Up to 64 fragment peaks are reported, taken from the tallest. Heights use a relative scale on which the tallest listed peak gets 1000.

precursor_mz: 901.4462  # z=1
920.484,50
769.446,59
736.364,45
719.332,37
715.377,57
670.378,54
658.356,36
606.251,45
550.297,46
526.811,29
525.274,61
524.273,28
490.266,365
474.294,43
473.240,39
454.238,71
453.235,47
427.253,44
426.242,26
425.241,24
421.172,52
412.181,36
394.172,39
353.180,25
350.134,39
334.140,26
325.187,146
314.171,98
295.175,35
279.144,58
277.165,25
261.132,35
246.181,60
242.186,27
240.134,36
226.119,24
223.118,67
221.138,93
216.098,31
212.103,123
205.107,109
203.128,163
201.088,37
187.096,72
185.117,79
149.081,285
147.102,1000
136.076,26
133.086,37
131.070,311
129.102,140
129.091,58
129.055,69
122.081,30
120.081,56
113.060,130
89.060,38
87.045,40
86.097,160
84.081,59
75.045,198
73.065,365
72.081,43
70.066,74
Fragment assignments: 490.27 = y4, 86.10 = imm(L/I), 70.07 = imm(P), 715.38 = y7, 120.08 = imm(F), 736.36 = b8, 606.25 = b7-NH3, 473.24 = y4-NH3, 394.17 = b5-H2O, 719.33 = b8-NH3, 658.36 = y6, 412.18 = b5, 216.10 = a3
Peptide: GEGPAPNLF, 99%
Calculated monoisotopic mass: 900.4341 Da; Error: +5.3 ppm; Share of listed intensity explained: 17%; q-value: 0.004; Protein match: Paraneoplastic antigen Ma1 (PNMA1, Q8ND90); Position in protein: 314-322; Organism: Homo sapiens

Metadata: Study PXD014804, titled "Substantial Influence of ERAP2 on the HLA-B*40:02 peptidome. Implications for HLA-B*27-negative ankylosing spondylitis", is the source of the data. The sample under study is from Homo sapiens. Conditions of this sample: strain: HMy2.C1R transfected with HLA-B*40:02; material: B lymphoblastoid cells; extract: HLA class I-bound peptides (W6/32 immunoaffinity, acid elution). The peptides were measured without protease digestion. Instrument = Q Exactive; fragmentation = HCD.